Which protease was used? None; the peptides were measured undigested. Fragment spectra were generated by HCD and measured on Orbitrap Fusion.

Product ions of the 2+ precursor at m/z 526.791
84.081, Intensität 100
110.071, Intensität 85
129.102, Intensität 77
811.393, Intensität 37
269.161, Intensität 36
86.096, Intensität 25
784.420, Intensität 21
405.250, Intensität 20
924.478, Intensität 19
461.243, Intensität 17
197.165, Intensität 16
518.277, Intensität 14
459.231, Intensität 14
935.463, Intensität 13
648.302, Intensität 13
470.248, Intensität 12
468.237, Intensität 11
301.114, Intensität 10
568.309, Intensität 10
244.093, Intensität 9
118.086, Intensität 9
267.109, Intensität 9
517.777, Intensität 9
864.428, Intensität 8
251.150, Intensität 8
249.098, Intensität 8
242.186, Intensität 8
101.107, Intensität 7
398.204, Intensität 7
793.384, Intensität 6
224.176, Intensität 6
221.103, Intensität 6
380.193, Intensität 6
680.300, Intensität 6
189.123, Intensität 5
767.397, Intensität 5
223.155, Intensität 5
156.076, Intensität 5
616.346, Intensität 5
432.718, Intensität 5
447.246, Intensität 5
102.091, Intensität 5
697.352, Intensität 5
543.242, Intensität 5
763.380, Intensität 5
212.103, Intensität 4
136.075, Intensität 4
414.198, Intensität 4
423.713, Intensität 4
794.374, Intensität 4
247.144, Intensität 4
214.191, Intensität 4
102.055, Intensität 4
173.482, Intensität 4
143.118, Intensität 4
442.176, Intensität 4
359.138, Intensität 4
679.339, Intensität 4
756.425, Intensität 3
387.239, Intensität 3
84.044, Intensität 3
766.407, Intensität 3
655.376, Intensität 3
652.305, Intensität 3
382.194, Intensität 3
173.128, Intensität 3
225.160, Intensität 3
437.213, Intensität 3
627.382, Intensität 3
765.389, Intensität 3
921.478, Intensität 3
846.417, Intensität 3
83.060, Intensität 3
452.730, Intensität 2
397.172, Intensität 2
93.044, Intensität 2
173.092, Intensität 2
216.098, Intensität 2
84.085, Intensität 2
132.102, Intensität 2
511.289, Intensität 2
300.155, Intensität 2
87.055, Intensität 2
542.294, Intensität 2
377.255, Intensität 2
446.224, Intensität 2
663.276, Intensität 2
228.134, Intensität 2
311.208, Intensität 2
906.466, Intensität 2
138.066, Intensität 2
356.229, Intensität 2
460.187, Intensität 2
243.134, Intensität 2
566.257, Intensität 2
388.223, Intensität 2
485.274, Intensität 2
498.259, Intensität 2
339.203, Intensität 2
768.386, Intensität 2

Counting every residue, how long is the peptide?
9 residues in total.

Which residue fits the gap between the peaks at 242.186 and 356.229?
The two peaks differ by 114.043; this matches asparagine (N), residue mass 114.043.

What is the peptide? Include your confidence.
KINEGLEHL, 99%

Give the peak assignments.
imm. E-H2O = 84.044 | imm. K-NH3 = 84.081 | imm. L/I = 86.096 | imm. N = 87.055 | a1 = 101.107 | imm. E = 102.055 | imm. H = 110.071 | y1 = 132.102 | a2 = 214.191 | internal-NE-CO = 216.098 | b2-H2O = 224.176 | b2-NH3 = 225.160 | internal-IN = 228.134 | b2 = 242.186 | internal-LE = 243.134 | internal-NE = 244.093 | y4-H2O 2+ = 247.144 | internal-EH-H2O = 249.098 | y2-H2O = 251.150 | internal-EH = 267.109 | y2 = 269.161 | internal-EGL = 300.155 | internal-NEG = 301.114 | b3-NH3 = 339.203 | b3 = 356.229 | y3-H2O = 380.193 | y3 = 398.204 | internal-INEG = 414.198 | internal-GLEH = 437.213 | b8-NH3 2+ = 452.730 | b8 2+ = 461.243 | b4 = 485.274 | y4 = 511.289 | precursor-NH3 2+ = 518.277 | b5 = 542.294 | y5 = 568.309 | a6 = 627.382 | b6 = 655.376 | y6-H2O = 679.339 | y6 = 697.352 | a7 = 756.425 | b7-H2O = 766.407 | b7-NH3 = 767.397 | b7 = 784.420 | y7-H2O = 793.384 | y7-NH3 = 794.374 | y7 = 811.393 | y8-H2O = 906.466 | b8 = 921.478 | y8 = 924.478
Looks chimeric with: KLYPNM[+15.9949]TAV, charge 2, m/z 526.78; its peaks: y1 = 118.086 | y2 = 189.123 | b3 = 405.250 | b5 = 616.346 | y6 = 648.302 | b6 = 763.380 | b7 = 864.428 | b8 = 935.463